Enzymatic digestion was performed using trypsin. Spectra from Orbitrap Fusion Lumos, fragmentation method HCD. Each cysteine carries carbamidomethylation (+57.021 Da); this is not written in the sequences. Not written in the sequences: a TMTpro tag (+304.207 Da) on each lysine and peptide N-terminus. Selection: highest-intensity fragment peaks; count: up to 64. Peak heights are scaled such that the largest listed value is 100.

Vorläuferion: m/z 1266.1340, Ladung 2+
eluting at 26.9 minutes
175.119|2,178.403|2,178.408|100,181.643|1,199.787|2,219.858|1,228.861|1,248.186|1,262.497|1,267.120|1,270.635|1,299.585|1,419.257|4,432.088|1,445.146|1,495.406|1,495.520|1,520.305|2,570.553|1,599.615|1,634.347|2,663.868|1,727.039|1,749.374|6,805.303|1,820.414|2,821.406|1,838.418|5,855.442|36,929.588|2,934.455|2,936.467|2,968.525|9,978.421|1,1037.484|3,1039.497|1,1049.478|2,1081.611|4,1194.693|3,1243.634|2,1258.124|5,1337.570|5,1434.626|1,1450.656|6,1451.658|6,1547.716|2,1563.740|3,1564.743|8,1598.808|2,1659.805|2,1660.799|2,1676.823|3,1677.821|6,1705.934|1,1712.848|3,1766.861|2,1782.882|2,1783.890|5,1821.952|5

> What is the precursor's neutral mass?
Neutral mass: 2530.253 Da; formula: (m/z − 1.00728) × 2.

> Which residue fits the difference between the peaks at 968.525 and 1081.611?
Delta = 113.086; match: leucine or isoleucine (L/I) (residue mass 113.084).

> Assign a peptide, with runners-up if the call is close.
NTNDANS(fo)CQIIIPQNQVNR
Estimated probability: 90%
Alternatives: none

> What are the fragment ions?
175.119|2 [y1],178.403|2 [none],178.408|100 [none],181.643|1 [none],199.787|2 [none],219.858|1 [none],228.861|1 [none],248.186|1 [none],262.497|1 [none],267.120|1 [none],270.635|1 [none],299.585|1 [none],419.257|4 [b1],432.088|1 [none],445.146|1 [none],495.406|1 [none],495.520|1 [none],520.305|2 [b2],570.553|1 [none],599.615|1 [none],634.347|2 [b3],663.868|1 [none],727.039|1 [none],749.374|6 [b4],805.303|1 [none],820.414|2 [b5],821.406|1 [none],838.418|5 [y7-NH3],855.442|36 [y7],929.588|2 [none],934.455|2 [b6],936.467|2 [none],968.525|9 [y8],978.421|1 [none],1037.484|3 [none],1039.497|1 [none],1049.478|2 [b7],1081.611|4 [y9],1194.693|3 [y10],1243.634|2 [none],1258.124|5 [none],1337.570|5 [b9],1434.626|1 [none],1450.656|6 [b10],1451.658|6 [b10+i],1547.716|2 [none],1563.740|3 [b11],1564.743|8 [none],1598.808|2 [none],1659.805|2 [b12-NH3],1660.799|2 [b12-NH3+i],1676.823|3 [b12],1677.821|6 [b12+i],1705.934|1 [none],1712.848|3 [none],1766.861|2 [none],1782.882|2 [y15],1783.890|5 [y15+i],1821.952|5 [none]

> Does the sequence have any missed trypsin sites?
No site was missed.